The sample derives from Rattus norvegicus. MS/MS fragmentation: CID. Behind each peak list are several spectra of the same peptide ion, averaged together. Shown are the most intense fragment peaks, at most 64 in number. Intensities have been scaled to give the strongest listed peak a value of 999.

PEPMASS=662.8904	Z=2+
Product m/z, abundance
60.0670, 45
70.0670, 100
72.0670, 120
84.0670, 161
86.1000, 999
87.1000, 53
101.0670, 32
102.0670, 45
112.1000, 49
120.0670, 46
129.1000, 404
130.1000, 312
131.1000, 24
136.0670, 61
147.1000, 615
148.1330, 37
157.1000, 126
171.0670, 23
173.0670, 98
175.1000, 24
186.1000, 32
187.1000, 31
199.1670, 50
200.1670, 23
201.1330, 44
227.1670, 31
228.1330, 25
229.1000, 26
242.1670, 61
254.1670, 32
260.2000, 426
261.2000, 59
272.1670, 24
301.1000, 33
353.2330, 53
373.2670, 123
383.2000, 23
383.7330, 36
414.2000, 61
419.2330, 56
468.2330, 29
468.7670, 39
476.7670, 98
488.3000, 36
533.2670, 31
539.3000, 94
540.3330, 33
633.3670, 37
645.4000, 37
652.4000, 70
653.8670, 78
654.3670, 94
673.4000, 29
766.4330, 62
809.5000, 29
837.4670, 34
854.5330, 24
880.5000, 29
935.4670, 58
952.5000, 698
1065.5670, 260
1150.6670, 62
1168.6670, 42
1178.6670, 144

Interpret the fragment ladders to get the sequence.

Precursor at m/z 662.8904 and 2+, hence neutral mass 1323.766 Da.

y ions, from the C-terminus, starting at water plus a proton (19.018):
y2 260.2000: +241.1822 = a gap that fits K + L/I (order open)
y3 373.2670: +113.0670 = L/I
y4 488.3000: +115.0330 = D
y6 673.4000: +185.1000 = a gap that fits A + N, or G + K, or G + Q (order open)
y ion 1168.6670: +495.2670 = a stretch of undetermined residues
Delta (MH+ - last y): 156.11 = R

The b ladder begins at 1.007 (a proton) and is read from the N-terminus:
b2 254.1670: +253.1597 = a gap that fits P + R (order open)
b3 353.2330: +99.0660 = V
b4 539.3000: +186.0670 = W
b5 652.4000: +113.1000 = L/I
b6 766.4330: +114.0330 = N
b7 837.4670: +71.0340 = A
b8 952.5000: +115.0330 = D
b9 1065.5670: +113.0670 = L/I
b10 1178.6670: +113.1000 = L/I
The whole peptide (MH+ - H2O) lies 128.10 above the last b ion, matching K

Given the precursor mass, the b ion at 254.1670 and the y ion at 1168.6670 break bonds that are 97.05 apart: P

Peptide match RPVWINADILK; calc. mass 1323.766 Da. The masses do not tell L from I, so that choice is not read from the ladders.

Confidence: 0.99
Ions assigned: b8 = 952.5000, y2 = 260.2000, y1-H2O = 129.1000, b9 = 1065.5670, b10 = 1178.6670, y3 = 373.2670, imm P = 70.0670, b8^2 = 476.7670, b4 = 539.3000, p-NH3^2 = 654.3670, p-H2O^2 = 653.8670, b5 = 652.4000, b6 = 766.4330, y10-H2O = 1150.6670, internal-INAD = 414.2000, y2+i = 261.2000, b8-NH3 = 935.4670, b7^2 = 419.2330, b3 = 353.2330, y10 = 1168.6670, b6^2 = 383.7330, y4 = 488.3000, b7 = 837.4670, b2 = 254.1670, b8-NH3^2 = 468.2330, y6 = 673.4000, internal-IN = 228.1330